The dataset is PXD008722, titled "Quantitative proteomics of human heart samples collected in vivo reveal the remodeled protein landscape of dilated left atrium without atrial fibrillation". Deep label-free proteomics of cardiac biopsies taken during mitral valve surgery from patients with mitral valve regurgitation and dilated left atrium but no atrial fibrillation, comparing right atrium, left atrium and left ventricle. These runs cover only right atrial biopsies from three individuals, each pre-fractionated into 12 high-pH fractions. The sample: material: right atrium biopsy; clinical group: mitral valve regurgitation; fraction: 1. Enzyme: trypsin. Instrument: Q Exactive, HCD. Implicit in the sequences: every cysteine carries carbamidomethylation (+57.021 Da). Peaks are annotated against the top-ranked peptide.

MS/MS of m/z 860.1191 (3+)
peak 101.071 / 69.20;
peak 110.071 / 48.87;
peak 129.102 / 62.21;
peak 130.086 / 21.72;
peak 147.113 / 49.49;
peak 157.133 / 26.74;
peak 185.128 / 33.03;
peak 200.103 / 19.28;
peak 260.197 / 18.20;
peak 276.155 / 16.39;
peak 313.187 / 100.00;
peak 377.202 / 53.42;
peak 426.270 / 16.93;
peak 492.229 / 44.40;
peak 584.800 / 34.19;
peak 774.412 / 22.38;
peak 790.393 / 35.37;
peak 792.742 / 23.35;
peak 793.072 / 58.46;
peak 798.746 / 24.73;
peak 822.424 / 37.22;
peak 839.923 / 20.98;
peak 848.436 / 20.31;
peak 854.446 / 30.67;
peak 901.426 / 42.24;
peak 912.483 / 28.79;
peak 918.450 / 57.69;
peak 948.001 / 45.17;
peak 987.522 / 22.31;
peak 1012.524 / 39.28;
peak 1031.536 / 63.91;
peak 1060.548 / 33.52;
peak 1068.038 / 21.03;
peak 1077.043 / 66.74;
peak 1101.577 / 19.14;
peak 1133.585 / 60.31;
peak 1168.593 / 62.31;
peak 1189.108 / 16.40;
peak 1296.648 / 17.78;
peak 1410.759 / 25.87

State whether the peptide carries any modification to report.
No, none to report.

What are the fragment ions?
imm(Q): 101.071
imm(H): 110.071
y1-H2O: 129.102
y1-NH3: 130.086
y1: 147.113
a2: 157.133
b2: 185.128
internal AQ: 200.103
y2: 276.155
b3: 313.187
y3: 377.202
b4: 426.270
y4: 492.229
y10(2+): 584.800
b14(2+): 774.412
y7: 790.393
y21(3+): 798.746
y22(3+): 822.424
y15-NH3(2+): 839.923
y15(2+): 848.436
parent-NH3(3+): 854.446
y8-NH3: 901.426
y16(2+): 912.483
y8: 918.450
y17(2+): 948.001
b18(2+): 987.522
y18(2+): 1012.524
y9: 1031.536
y19-H2O(2+): 1068.038
y19(2+): 1077.043
b20(2+): 1101.577
y20(2+): 1133.585
y10: 1168.593
y21-NH3(2+): 1189.108
y11: 1296.648
b13: 1410.759

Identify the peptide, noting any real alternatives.
LAQLEEAKQASIQHIQNAIDTEK
ID confidence: very high
Could also be: none